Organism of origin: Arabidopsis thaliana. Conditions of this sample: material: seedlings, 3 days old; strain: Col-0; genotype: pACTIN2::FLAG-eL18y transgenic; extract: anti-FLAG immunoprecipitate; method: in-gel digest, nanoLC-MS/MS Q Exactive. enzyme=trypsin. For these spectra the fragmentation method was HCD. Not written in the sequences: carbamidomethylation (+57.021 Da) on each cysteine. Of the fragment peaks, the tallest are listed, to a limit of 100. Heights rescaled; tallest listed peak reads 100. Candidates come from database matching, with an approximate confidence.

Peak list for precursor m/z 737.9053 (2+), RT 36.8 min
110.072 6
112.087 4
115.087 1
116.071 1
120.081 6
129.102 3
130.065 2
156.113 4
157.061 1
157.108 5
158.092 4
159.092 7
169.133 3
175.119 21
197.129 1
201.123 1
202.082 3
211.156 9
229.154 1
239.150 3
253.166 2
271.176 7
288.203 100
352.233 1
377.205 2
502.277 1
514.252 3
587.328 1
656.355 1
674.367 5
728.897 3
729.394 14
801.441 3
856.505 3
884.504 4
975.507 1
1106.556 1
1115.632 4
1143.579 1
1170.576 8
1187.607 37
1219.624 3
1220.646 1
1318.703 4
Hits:
- RVIMSSPLSTDLR (prob. 99%)
Mods: none | Formula: C62H111N19O20S | Mass error: -0.9 ppm | Explained intensity: 81% | Protein: Large ribosomal subunit protein uL24z (RPL26A, P51414) | Position in protein: 27-39 | Order not fixed by the main ion series: P7-L8, S9-D11
Peak annotations:
112.087  imm R-NH3
157.108  y1-H2O
158.092  y1-NH3
175.119  y1
201.123  LS internal
239.150  b2-NH3
271.176  y2-NH3
288.203  y2
352.233  b3-NH3
377.205  b7-H2O²⁺
514.252  PLSTD internal
587.328  b5
656.355  b6-H2O
674.367  b6
728.897  parent-H2O²⁺
729.394  parent-NH3²⁺
801.441  y7
856.505  a8
884.504  b8
975.507  y9
1106.556  y10
1170.576  b11-NH3
1187.607  b11
1219.624  y11
1318.703  y12